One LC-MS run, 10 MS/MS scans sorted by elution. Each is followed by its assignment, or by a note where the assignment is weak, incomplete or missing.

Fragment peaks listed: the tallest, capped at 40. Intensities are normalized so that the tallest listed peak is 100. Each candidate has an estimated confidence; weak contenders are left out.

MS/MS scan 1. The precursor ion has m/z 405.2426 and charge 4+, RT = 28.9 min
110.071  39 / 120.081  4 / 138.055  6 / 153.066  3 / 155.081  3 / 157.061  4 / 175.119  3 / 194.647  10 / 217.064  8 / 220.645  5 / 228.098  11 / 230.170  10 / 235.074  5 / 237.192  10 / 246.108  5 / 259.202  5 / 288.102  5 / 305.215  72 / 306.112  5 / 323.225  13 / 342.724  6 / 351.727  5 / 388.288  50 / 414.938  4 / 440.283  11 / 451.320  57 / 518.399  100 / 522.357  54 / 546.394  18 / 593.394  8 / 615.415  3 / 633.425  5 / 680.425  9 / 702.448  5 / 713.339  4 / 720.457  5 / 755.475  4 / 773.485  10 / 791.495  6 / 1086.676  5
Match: K(tmtpro)LSSAM(ox)SAAK(tmtpro), likely; or (tmtpro)-KLSSAM(ox)SAAK(tmtpro), long shot
These differ only in where the modification sits.
Precursor neutral mass: 1616.941 Da
Labelled peaks for the leading candidate: 217.064 M(ox)S-H2O internal | 228.098 SSA-H2O internal | 235.074 M(ox)S internal | 246.108 SSA internal | 288.102 SAM(ox)-H2O internal | 305.215 intact tag | 306.112 SAM(ox) internal | 351.727 b4-H2O²⁺ | 451.320 y1 | 518.399 a2 | 522.357 y2 | 546.394 b2 | 593.394 y3 | 615.415 b3-H2O | 633.425 b3 | 680.425 y4 | 702.448 b4-H2O | 720.457 b4 | 773.485 b5-H2O | 791.495 b5

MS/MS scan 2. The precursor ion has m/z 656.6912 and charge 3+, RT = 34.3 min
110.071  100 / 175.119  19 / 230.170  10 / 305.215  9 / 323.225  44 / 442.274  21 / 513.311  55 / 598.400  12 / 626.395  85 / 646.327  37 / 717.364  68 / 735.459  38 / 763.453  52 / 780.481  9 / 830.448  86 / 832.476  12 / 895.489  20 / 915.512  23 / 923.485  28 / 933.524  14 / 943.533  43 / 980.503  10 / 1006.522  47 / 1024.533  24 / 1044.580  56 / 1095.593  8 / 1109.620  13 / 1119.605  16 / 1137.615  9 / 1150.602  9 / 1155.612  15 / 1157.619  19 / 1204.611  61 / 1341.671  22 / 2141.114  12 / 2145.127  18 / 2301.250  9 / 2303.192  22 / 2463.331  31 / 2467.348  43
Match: (tmtpro)-HALHC(cam)TILASAGQQR as its M+1 isotope, near certain
Explained intensity: 75%
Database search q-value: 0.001
Precursor neutral mass: 1967.052 Da (M+1 peak)
Labelled peaks: 110.071 immonium H | 175.119 y1 | 305.215 intact tag | 442.274 b1 | 513.311 b2 | 598.400 a3 | 626.395 b3 | 646.327 y6 | 717.364 y7 | 735.459 a4 | 763.453 b4 | 830.448 y8 | 895.489 a5 | 923.485 b5 | 943.533 y9 | 1006.522 b6-H2O | 1024.533 b6 | 1044.580 y10 | 1109.620 a7 | 1119.605 b7-H2O | 1137.615 b7 | 1204.611 y11 | 1341.671 y12

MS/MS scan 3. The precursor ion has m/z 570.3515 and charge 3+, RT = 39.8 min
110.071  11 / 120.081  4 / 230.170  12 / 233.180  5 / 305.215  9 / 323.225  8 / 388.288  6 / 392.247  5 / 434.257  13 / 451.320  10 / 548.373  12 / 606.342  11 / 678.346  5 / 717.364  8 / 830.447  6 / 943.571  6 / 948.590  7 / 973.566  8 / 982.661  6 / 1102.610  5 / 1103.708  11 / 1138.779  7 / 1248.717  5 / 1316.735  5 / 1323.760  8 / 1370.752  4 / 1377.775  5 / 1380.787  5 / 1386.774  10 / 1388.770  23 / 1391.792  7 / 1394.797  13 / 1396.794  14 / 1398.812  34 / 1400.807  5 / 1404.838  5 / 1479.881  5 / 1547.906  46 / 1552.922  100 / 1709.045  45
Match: (tmtpro)-SVDYGK(tmtpro)K(tmtpro), toss-up
Precursor neutral mass: 1708.033 Da
Labelled peaks: 305.215 intact tag | 392.247 b1 | 451.320 y1 | 606.342 b3 | 1103.708 y4 | 1709.045 p

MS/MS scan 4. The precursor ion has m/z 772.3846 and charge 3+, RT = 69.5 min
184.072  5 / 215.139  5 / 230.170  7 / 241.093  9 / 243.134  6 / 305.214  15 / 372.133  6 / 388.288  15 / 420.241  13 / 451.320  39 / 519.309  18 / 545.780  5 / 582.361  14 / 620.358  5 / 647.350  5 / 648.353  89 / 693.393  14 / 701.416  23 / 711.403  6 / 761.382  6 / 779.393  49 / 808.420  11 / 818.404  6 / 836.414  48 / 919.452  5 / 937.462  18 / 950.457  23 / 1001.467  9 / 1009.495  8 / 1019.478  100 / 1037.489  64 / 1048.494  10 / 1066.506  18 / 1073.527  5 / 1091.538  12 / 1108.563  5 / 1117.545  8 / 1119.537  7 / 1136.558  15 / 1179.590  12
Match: (tmtpro)-DVEMGNSVIEEN(-nh3)EMK(tmtpro), likely
Precursor neutral mass: 2314.132 Da
Labelled peaks: 215.139 IE-CO internal | 243.134 IE internal | 305.214 intact tag | 420.241 b1 | 451.320 y1 | 519.309 b2 | 582.361 y2 | 620.358 a3 | 648.353 b3 | 693.393 y3-H2O | 711.403 y3 | 761.382 b4-H2O | 779.393 b4 | 808.420 y4 | 818.404 b5-H2O | 836.414 b5 | 919.452 y5-H2O | 937.462 y5 | 950.457 b6 | 1009.495 a7 | 1019.478 b7-H2O | 1037.489 b7 | 1048.494 y6-H2O | 1066.506 y6 | 1108.563 a8 | 1119.537 b8-NH3 | 1136.558 b8 | 1179.590 y7

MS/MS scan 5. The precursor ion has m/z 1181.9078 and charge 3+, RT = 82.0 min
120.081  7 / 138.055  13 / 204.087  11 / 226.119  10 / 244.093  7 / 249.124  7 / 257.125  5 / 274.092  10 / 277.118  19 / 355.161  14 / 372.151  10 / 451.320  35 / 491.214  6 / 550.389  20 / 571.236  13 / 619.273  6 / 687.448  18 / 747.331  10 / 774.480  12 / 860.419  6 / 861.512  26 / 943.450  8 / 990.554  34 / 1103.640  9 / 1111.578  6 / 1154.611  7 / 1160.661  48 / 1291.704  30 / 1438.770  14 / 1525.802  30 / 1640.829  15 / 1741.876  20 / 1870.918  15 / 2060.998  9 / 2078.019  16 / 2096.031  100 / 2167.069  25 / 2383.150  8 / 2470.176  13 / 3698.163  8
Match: FEVDQQLTLSSEAPQETDSFMGIESSHVK(tmtpro), near certain
Explained intensity: 91%
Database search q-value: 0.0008
Precursor neutral mass: 3542.702 Da
Labelled peaks: 120.081 immonium F | 226.119 PQ internal | 244.093 DQ internal | 249.124 a2 | 257.125 QQ internal | 277.118 b2 | 355.161 PQE internal | 372.151 DQQ internal | 451.320 y1 | 491.214 b4 | 550.389 y2 | 571.236 PQETD internal | 619.273 b5 | 687.448 y3 | 747.331 b6 | 774.480 y4 | 860.419 b7 | 861.512 y5 | 943.450 b8-H2O | 990.554 y6 | 1103.640 y7 | 1160.661 y8 | 1291.704 y9 | 1438.770 y10 | 1525.802 y11 | 1640.829 y12 | 1741.876 y13 | 1870.918 y14 | 2078.019 y16-H2O | 2096.031 y16 | 2167.069 y17 | 2383.150 y19 | 2470.176 y20

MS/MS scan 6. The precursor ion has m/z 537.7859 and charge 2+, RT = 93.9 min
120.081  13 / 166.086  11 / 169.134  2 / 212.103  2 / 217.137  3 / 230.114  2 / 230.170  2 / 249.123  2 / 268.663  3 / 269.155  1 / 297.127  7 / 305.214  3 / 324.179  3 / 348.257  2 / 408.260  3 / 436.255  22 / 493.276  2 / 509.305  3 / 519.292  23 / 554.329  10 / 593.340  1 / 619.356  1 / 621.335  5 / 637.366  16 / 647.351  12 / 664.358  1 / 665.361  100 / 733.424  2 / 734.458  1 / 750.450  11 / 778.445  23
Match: (tmtpro)-MAASIFM, likely
Precursor neutral mass: 1073.557 Da
Labelled peaks: 120.081 immonium F | 212.103 AAS-H2O internal | 230.114 AAS internal | 297.127 y2 | 305.214 intact tag | 408.260 a1 | 436.255 b1 | 637.366 a4 | 647.351 b4-H2O | 665.361 b4 | 750.450 a5 | 778.445 b5

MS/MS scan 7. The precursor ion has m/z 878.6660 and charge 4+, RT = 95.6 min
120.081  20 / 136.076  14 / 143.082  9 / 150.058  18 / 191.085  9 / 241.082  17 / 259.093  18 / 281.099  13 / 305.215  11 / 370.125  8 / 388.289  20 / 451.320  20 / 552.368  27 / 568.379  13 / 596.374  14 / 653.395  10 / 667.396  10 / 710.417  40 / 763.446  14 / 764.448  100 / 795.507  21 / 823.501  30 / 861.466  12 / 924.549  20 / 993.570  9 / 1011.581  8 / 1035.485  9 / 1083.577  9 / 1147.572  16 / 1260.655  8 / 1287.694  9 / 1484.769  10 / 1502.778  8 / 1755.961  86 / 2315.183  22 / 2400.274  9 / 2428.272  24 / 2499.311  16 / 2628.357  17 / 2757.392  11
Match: K(tmtpro)YGGITSFENTAIEVDREIAEEEEESMM, near certain
Explained intensity: 53%
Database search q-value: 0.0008
Precursor neutral mass: 3510.635 Da
Labelled peaks: 120.081 immonium F | 136.076 immonium Y | 150.058 y1 | 241.082 EE-H2O internal | 259.093 EE internal | 281.099 y2 | 305.215 intact tag | 568.379 a2 | 596.374 b2 | 653.395 b3 | 710.417 b4 | 795.507 a5 | 823.501 b5 | 924.549 b6 | 993.570 b7-H2O | 1011.581 b7 | 1287.694 b9 | 1484.769 b11-H2O | 1502.778 b11 | 2315.183 b18 | 2400.274 a19 | 2428.272 b19 | 2499.311 b20 | 2628.357 b21 | 2757.392 b22

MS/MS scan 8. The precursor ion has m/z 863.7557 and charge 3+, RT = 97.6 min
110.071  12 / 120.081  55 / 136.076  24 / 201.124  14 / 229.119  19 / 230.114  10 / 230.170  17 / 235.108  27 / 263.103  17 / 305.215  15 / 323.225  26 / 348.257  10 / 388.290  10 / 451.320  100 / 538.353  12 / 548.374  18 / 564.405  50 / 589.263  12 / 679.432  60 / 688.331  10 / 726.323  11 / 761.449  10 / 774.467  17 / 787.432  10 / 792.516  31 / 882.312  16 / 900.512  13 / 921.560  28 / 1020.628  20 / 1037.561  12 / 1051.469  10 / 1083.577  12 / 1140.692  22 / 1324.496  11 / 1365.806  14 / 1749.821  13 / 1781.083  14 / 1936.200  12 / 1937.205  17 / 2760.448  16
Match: DFSDSSQDPDFTQVVELDLK(tmtpro), very likely
Explained intensity: 60%
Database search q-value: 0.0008
Precursor neutral mass: 2588.245 Da
Labelled peaks: 120.081 immonium F | 201.124 VE-CO internal | 229.119 VE internal | 230.114 TQ internal | 235.108 a2 | 263.103 b2 | 305.215 intact tag | 451.320 y1 | 564.405 y2 | 589.263 PDFTQ internal | 679.432 y3 | 688.331 PDFTQV internal | 792.516 y4 | 882.312 b8 | 921.560 y5 | 1020.628 y6 | 1324.496 b12-H2O

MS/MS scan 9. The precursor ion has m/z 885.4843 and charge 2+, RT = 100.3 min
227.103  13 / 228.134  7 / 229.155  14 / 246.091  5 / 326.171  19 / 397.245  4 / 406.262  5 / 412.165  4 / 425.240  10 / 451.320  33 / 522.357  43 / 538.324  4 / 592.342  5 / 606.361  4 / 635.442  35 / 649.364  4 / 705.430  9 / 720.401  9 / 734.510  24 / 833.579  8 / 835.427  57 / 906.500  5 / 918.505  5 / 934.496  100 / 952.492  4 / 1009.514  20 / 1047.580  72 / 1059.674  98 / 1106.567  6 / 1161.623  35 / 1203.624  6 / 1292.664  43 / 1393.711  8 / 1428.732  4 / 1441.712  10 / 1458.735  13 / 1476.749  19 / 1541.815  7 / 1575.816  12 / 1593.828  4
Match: (tmtpro)-MGLVSC(cam)GPPPQLPL, very likely
Explained intensity: 10%
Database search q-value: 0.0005
Precursor neutral mass: 1768.954 Da
Labelled peaks: 229.155 y2 | 412.165 C(cam)GPP internal | 606.361 b3 | 705.430 b4 | 952.492 b6 | 1009.514 b7 | 1106.567 b8 | 1203.624 b9 | 1428.732 b11 | 1541.815 b12

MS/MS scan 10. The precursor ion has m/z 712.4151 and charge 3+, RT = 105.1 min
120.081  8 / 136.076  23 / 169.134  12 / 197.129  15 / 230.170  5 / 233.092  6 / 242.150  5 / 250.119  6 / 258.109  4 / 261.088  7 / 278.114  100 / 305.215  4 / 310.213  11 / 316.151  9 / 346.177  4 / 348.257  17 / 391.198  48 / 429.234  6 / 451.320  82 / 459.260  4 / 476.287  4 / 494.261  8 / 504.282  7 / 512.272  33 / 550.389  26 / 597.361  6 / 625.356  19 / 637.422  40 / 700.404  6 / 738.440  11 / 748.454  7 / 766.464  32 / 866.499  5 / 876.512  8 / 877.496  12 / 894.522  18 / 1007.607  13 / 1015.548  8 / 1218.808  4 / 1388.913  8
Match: YNIIPVLSDILQESVK(tmtpro), near certain
Explained intensity: 87%
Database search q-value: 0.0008
Precursor neutral mass: 2134.223 Da
Labelled peaks: 136.076 immonium Y | 169.134 PV-CO internal | 197.129 PV internal | 242.150 LQ internal | 250.119 a2 | 258.109 QE internal | 261.088 b2-NH3 | 278.114 b2 | 305.215 intact tag | 310.213 y3-H2O²⁺ | 316.151 LSD internal | 391.198 b3 | 429.234 LSDI internal | 451.320 y1 | 476.287 a4 | 504.282 b4 | 512.272 PVLSD internal | 550.389 y2 | 625.356 PVLSDI internal | 637.422 y3 | 700.404 b6 | 748.454 y4-H2O | 766.464 y4 | 876.512 y5-H2O | 877.496 y5-NH3 | 894.522 y5 | 1007.607 y6 | 1015.548 b9

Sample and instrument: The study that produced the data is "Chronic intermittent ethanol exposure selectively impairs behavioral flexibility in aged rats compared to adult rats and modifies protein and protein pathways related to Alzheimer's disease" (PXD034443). The specimen is from Rattus norvegicus. Sample details: material: hippocampus; time: young adult (8 weeks old at start); tmt mix: ethanol gavage and water gavage rats; fraction: 11. Enzyme used for proteolysis: trypsin. Instrument | Q Exactive HF.